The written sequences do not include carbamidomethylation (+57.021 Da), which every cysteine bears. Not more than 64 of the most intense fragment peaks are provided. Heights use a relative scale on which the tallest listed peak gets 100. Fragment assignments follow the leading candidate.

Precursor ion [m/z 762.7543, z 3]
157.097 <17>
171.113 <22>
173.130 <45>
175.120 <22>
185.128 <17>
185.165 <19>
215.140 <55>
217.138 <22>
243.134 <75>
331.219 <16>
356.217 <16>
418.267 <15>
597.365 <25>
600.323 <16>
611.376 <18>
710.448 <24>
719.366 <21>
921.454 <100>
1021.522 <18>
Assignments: [(418.27, "y4"), (719.37, "y7"), (921.45, "y9"), (243.13, "b2"), (356.22, "b3"), (597.37, "b6"), (710.45, "b7"), (215.14, "a2"), (171.11, "internal-AV"), (185.13, "internal-LA")]
Suggested sequence: IELAAVLLVDGATVTTDADSLAK 90%
Modified residues: none; Formula: C100H172N24O36; Explained intensity: 66%; Bonds covered: 7 of 22; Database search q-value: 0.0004; Neutral mass: 2285.241 Da; Stretches of unproven order: I1-E2, A4-V6, L8-V14, D17-D19, S20-K23

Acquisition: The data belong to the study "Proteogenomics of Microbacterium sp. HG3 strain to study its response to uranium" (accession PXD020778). The sample was obtained from Microbacterium sp. Sample details: strain: HG3. The peptides result from digestion with trypsin. Run on Q Exactive HF.